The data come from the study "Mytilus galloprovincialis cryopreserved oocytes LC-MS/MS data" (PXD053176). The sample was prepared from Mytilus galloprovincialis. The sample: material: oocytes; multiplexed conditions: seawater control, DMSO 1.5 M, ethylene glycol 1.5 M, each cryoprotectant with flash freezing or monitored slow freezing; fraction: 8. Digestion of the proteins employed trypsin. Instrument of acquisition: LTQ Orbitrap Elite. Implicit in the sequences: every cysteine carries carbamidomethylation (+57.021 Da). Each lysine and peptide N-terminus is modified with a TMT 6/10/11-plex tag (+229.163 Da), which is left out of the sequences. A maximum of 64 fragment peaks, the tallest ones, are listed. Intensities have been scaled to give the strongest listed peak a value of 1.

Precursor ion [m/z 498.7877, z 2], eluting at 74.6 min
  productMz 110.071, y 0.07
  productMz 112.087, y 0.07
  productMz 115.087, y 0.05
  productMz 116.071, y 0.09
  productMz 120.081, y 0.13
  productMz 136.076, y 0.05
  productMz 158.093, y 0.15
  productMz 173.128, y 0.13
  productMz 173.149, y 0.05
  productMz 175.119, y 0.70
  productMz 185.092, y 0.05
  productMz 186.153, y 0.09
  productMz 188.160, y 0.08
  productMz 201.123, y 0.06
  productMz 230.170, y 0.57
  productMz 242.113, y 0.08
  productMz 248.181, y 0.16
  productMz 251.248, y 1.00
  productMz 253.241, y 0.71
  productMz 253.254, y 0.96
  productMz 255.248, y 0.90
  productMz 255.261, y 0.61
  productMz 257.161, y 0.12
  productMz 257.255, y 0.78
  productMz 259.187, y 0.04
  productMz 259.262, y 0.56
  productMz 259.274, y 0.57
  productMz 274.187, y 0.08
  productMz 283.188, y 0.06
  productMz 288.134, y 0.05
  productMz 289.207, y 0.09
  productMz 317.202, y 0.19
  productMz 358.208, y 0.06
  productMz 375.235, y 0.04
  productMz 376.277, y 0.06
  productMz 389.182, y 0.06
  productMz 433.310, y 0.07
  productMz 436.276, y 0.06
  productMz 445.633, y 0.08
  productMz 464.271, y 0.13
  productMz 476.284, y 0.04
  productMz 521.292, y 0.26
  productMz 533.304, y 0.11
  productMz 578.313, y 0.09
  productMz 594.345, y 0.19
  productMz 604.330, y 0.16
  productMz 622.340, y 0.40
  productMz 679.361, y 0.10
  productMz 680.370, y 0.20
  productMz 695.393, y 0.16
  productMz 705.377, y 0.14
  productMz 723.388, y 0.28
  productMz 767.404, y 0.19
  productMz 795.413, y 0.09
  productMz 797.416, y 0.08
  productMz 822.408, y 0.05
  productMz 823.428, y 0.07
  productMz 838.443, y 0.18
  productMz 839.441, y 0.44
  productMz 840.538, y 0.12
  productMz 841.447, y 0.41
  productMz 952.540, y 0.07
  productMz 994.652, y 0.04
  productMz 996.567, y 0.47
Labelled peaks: 175.119 [y1]; 230.170 [tag ion]; 996.567 [p]; 622.340 [b4]; 723.388 [b5]; 521.292 [b3]; 680.370 [y6]; 594.345 [a4]; 317.202 [b1]; 604.330 [b4-H2O]; 695.393 [a5]; 158.093 [y1-NH3]; 705.377 [b5-H2O]; 464.271 [b2]; 120.081 [immonium F]; 257.161 [y2-NH3]; 533.304 [y5]; 289.207 [a1]; 274.187 [y2]; 112.087 [immonium R-NH3]; 436.276 [a2]; 358.208 [y3-NH3]; 375.235 [y3]; 476.284 [y4]
Possible peptides:
1. SFGTTVR, probability 0.99
PTMs: only the fixed ones; Chemical formula: C41[13C]4H74N11[15N]O13; Matched intensity: 34%; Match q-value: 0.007; Protein: VWFD domain-containing protein (MGAL_10B092382A, A0A8B6HNF8); Residues: 1471-1477; Measured neutral mass: 995.561 Da